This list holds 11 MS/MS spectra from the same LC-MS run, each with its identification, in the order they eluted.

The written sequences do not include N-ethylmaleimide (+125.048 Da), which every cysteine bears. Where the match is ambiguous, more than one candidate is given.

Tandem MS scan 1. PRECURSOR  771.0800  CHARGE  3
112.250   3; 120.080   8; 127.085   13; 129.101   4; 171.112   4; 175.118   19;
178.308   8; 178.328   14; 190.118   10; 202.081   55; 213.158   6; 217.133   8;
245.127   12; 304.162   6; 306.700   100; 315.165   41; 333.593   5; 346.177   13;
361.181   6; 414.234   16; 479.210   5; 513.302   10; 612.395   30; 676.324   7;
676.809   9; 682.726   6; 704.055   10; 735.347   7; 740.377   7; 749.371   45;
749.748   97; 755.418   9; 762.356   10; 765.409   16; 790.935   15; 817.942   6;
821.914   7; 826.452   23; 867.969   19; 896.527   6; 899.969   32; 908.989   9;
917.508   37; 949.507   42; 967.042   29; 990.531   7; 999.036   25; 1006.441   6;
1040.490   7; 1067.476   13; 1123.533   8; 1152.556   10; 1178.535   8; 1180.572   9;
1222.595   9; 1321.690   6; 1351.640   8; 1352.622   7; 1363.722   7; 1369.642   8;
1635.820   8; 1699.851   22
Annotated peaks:
y1	175.118
y5	612.395
y5++	306.700
y13++	755.418
y14++	790.935
y15++	826.452
y16++	899.969
y17++	949.507
y18++	999.036
y19+++	704.055
b2	202.081
b3	315.165
b4	414.234
b5	513.302
b16	1699.851
y15-NH3++	817.942
y16-CH4SO++	867.969
y17-CH4SO++	917.508
y18-CH4SO++	967.042
y18-NH3++	990.531
precursor-CH4SO+++	749.748
precursor-NH3+++	765.409
int IV	213.158
int VVM[Oxidation]	346.177
ID: SNIVVM[Oxidation]AATNRPNSIDPALRR
Certainty: good
Formula: C96H167N33O31S
Precursor error: -1.9 ppm
Intensity explained: 67%
Backbone bonds with an ion: 9 of 20

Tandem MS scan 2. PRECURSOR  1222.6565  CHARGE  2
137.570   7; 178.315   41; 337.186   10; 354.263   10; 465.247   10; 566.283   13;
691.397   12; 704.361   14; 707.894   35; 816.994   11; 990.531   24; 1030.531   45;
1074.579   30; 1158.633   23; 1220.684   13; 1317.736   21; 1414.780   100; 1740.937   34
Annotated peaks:
y12	1220.684
y13	1317.736
y14	1414.780
y14++	707.894
y18	1740.937
y21++	990.531
y23++	1074.579
y25++	1158.633
b6	465.247
b9	704.361
b13	1030.531
int APAP	337.186
ID: GAPAPAPAAPTGAPPPPPPPPPAPPTR
Certainty: good
Formula: C114H174N30O30
Precursor error: -1.1 ppm
Intensity explained: 79%
Backbone bonds with an ion: 7 of 26
Source protein: BY PROTMAP: gi|472582037|gb|EMS19739.1| actin regulatory protein [Rhodosporidium toruloides NP11] gi|647394372|emb|CDR35601.1| RHTO0S01e03004g1_1 [Rhodosporidium toruloides] (FGENESH: predicted gene_10.224, A0A0K3CQP2)

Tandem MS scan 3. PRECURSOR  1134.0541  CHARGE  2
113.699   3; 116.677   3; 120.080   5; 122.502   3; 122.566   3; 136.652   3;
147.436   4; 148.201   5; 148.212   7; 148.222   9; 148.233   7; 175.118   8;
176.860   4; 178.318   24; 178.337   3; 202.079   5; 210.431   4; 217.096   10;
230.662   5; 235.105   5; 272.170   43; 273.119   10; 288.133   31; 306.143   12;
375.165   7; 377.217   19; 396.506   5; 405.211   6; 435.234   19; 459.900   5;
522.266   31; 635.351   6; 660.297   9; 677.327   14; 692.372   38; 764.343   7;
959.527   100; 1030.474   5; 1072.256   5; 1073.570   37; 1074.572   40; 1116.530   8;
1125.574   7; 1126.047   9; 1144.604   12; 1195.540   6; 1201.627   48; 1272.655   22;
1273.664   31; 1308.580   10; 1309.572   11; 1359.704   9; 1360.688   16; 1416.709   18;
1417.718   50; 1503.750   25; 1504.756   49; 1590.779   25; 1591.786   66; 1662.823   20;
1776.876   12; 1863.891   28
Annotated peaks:
y1	175.118
y2	272.170
y3	435.234
y4	522.266
y5	635.351
y6	692.372
y9	959.527
y10	1073.570
y11	1144.604
y12	1201.627
y13	1272.655
y14	1359.704
y15	1416.709
y16	1503.750
y17	1590.779
b2	235.105
b3	306.143
b4	405.211
b7	677.327
b8	764.343
b15	1308.580
b2-H2O	217.096
b3-H2O	288.133
b7-NH3	660.297
a4	377.217
int SN	202.079
int SNA	273.119
imm. F	120.080
y10 13C	1074.572
y13 13C	1273.664
ID: FSAVSNASSGSAGANPGLGLSYPR
Certainty: firm
Formula: C97H151N29O34
Precursor error: -1.8 ppm
Intensity explained: 62%
Backbone bonds with an ion: 18 of 23

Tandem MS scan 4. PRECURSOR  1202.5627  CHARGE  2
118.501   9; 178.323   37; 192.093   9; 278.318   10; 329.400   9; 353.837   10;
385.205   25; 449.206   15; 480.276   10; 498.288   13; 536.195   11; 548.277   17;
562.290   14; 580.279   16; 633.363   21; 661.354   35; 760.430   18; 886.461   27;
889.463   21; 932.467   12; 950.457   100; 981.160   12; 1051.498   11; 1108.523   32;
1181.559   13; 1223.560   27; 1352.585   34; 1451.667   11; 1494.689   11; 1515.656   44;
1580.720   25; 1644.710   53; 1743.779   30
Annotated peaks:
y5	580.279
y9	950.457
y10	1051.498
y11	1108.523
y12	1223.560
y13	1352.585
y14	1515.656
y15	1644.710
y16	1743.779
b5	548.277
b6	661.354
b7	760.430
b8	889.463
b10	1181.559
y9-CH4SO	886.461
y9-H2O	932.467
y14-CH4SO	1451.667
a6	633.363
int DGLV	385.205
ID: VLYDGLVEYEDGTPATTSQM[Oxidation]AK
Certainty: good
Formula: C104H162N24O39S
Precursor error: -1.8 ppm
Intensity explained: 74%
Backbone bonds with an ion: 10 of 21

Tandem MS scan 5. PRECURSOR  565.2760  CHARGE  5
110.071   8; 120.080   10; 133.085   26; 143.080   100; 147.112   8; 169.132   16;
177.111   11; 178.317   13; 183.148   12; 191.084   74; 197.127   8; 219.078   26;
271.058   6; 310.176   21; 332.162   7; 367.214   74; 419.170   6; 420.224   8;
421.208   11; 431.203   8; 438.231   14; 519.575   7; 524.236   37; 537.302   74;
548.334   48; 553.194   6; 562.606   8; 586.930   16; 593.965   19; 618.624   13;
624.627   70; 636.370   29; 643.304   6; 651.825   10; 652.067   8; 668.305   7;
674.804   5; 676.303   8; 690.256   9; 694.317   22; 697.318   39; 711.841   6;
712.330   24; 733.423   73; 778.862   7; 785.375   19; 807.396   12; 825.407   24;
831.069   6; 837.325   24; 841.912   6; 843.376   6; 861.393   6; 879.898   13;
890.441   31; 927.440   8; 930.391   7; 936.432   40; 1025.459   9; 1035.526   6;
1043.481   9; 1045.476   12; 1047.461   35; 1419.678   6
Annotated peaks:
y1	147.112
y2	310.176
y3	438.231
y4	537.302
y5	636.370
y6	733.423
y6++	367.214
y12++	643.304
y13++	711.841
y14++	785.375
y15++	841.912
y16++	890.441
y16+++	593.965
y23+++	831.069
b2	219.078
b3	332.162
b9	930.391
b10	1043.481
b20++	1045.476
b20+++	697.318
y3-H2O	420.224
y3-NH3	421.208
b10-H2O	1025.459
a2	191.084
int PV-CO	169.132
int PV	197.127
imm. H	110.071
imm. F	120.080
ID: SMLSDHATSLPIFHGHGDADPVVQYK
Certainty: firm
Formula: C125H188N34O39S
Precursor error: -2.0 ppm
Intensity explained: 48%
Backbone bonds with an ion: 14 of 25

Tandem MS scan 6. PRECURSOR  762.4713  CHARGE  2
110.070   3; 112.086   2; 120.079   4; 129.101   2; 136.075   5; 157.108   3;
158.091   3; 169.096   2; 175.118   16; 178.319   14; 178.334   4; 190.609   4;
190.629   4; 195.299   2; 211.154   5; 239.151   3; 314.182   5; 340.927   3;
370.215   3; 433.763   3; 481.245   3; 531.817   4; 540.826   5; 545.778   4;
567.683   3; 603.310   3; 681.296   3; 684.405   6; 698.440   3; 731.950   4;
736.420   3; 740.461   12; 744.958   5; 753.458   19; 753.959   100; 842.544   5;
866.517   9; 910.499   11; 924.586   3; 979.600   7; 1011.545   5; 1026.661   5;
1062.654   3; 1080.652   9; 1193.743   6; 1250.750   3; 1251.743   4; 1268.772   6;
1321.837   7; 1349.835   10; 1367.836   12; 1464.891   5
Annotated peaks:
y1	175.118
y8	842.544
y10	1026.661
y12	1268.772
y13	1367.836
b3	370.215
b8	866.517
b8++	433.763
b9	979.600
b10	1080.652
b10++	540.826
b11	1193.743
b12	1250.750
b13	1349.835
y1-H2O	157.108
y1-NH3	158.091
y3-NH3	314.182
y12-NH3	1251.743
b2-NH3	239.151
b4-NH3	481.245
b7-NH3	736.420
b10-H2O	1062.654
b10-H2O++	531.817
precursor-H2O++	753.458
precursor-NH3++	753.959
imm. R-NH3	112.086
ID: RVNQAIALITIGVR
Certainty: firm
Formula: C67H122N22O18
Precursor error: -1.8 ppm
Intensity explained: 66%
Backbone bonds with an ion: 11 of 13

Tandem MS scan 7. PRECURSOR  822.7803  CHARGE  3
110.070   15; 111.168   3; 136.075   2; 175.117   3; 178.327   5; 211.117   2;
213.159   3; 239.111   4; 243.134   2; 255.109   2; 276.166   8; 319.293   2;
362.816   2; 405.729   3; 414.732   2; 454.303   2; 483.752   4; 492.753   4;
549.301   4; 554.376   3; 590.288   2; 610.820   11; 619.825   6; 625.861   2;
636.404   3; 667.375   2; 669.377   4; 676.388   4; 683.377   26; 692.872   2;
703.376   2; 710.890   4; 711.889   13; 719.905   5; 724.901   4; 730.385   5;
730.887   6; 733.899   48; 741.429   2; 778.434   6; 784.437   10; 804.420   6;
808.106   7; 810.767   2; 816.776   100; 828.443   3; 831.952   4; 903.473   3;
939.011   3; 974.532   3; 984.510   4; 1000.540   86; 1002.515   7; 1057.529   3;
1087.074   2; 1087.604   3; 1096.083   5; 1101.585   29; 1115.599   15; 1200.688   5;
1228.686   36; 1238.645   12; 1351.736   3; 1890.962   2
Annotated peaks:
y1	175.117
y2	276.166
y5	590.288
y6	703.376
y7	804.420
y8	903.473
y9	1000.540
y10	1101.585
y11	1238.645
y11++	619.825
y12	1351.736
y22+++	784.437
b7	741.429
b8	828.443
b8++	414.732
b10	1002.515
b11	1115.599
b12	1228.686
b13++	683.377
b14++	733.899
b16++	831.952
b18++	939.011
b19++	974.532
b21++	1096.083
y11-H2O++	610.820
b2-NH3	255.109
b8-H2O++	405.729
b10-H2O	984.510
b10-H2O++	492.753
b11-H2O++	549.301
b14-H2O++	724.901
b21-H2O++	1087.074
a11	1087.604
a12	1200.688
precursor-H2O+++	816.776
int HT-CO	211.117
int HT	239.111
imm. H	110.070
ID: DRVVVATSSSLLHTPVTLANETR
Certainty: firm
Formula: C105H180N32O36
Precursor error: -1.9 ppm
Intensity explained: 83%
Backbone bonds with an ion: 15 of 22

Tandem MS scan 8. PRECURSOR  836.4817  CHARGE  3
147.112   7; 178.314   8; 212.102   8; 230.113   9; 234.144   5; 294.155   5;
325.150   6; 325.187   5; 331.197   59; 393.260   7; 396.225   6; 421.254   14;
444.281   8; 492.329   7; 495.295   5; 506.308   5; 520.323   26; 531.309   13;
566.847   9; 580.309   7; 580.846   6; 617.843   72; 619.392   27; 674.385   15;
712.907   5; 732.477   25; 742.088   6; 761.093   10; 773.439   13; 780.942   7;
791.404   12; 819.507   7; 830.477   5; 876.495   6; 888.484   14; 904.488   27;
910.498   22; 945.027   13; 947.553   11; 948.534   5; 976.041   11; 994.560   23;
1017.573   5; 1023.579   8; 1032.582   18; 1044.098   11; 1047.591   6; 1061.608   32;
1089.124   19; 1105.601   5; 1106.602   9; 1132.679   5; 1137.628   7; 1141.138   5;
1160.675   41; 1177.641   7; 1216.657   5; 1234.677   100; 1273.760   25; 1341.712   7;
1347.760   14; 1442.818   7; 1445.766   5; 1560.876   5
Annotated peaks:
y1	147.112
y2	234.144
y3	331.197
y4	444.281
y7	773.439
y8	910.498
y9	1023.579
y10	1137.628
y11	1234.677
y11++	617.843
y12	1347.760
y12++	674.385
y15	1560.876
y15++	780.942
y17++	888.484
y18++	945.027
y19++	994.560
y20++	1044.098
y21+++	742.088
y22++	1141.138
y22+++	761.093
b4	421.254
b5	520.323
b6	619.392
b7	732.477
b8	819.507
b11	1061.608
b11++	531.309
b12	1160.675
b12++	580.846
b13	1273.760
b19++	976.041
b20++	1032.582
b21++	1089.124
y11-H2O	1216.657
a4	393.260
a5	492.329
a12	1132.679
precursor-H2O+++	830.477
int PN	212.102
int GHV	294.155
int LPN	325.187
ID: LLGHVVISQGGVLPNIHSELLPSK
Certainty: firm
Formula: C114H191N31O32
Precursor error: -1.5 ppm
Intensity explained: 81%
Backbone bonds with an ion: 20 of 23

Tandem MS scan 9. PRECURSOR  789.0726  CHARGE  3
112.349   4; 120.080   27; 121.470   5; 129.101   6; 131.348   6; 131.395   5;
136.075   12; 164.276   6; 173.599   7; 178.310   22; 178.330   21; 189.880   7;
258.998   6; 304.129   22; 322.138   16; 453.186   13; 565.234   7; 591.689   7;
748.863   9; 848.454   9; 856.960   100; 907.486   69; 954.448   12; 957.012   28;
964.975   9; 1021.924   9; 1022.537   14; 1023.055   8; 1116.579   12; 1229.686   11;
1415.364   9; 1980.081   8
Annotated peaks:
y10	1116.579
y11	1229.686
y16++	856.960
y17++	907.486
y18++	957.012
y19++	1022.537
b3	322.138
b4	453.186
y1-H2O	129.101
y16-NH3++	848.454
b3-H2O	304.129
imm. F	120.080
ID: SSFMVTPGSELINATIERDGLK
Certainty: good
Formula: C102H169N27O35S
Precursor error: -1.5 ppm
Intensity explained: 64%
Backbone bonds with an ion: 6 of 21

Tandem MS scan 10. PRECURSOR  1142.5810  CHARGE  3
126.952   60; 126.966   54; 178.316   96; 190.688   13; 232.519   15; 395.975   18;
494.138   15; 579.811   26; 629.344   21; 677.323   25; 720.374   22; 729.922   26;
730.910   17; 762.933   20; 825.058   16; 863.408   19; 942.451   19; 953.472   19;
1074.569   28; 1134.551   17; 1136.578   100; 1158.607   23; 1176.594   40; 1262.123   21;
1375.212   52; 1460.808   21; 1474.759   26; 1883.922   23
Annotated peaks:
y6	677.323
y10	1074.569
y13++	720.374
y16++	863.408
y18	1883.922
y18++	942.451
y22++	1134.551
b11	1158.607
b11++	579.811
b12++	629.344
b23++	1176.594
b25++	1262.123
b27++	1375.212
b29++	1474.759
b15-H2O++	762.933
precursor-H2O+++	1136.578
ID: RAITTSSEIAQVATISANGDEHVGNLIAQAMEK
Certainty: good
Formula: C143H241N43O52S
Precursor error: -1.3 ppm
Intensity explained: 57%
Backbone bonds with an ion: 9 of 32

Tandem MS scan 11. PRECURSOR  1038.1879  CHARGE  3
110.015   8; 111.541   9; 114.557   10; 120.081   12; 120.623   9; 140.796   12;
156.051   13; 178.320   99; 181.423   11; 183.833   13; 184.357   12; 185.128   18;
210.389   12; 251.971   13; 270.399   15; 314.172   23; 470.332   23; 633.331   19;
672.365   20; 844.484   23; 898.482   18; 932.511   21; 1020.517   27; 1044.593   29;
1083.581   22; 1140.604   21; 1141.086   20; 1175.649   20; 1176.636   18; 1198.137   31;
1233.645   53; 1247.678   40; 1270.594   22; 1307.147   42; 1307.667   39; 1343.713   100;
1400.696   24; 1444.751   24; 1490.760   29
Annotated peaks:
y6	633.331
y10	1044.593
y13	1343.713
y13++	672.365
y14	1444.751
y17++	898.482
y21++	1083.581
y22++	1140.604
y23++	1198.137
y24++	1233.645
y25++	1307.147
b2	185.128
b3	314.172
ID: LAEWM[Oxidation]ADNAVTVTHLTPAMGQLLSAQATR
Certainty: good
Formula: C134H218N38O43S2
Precursor error: -2.0 ppm
Intensity explained: 43%
Backbone bonds with an ion: 12 of 28

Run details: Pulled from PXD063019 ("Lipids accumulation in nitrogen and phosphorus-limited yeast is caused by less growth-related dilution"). Species in the dataset: Yarrowia lipolytica and Rhodotorula toruloides. Experimental condition: strain: IFO0880; material: cells; method: label-free data-dependent acquisition, Orbitrap Fusion Lumos. Protease: trypsin. Fragmentation mode: HCD.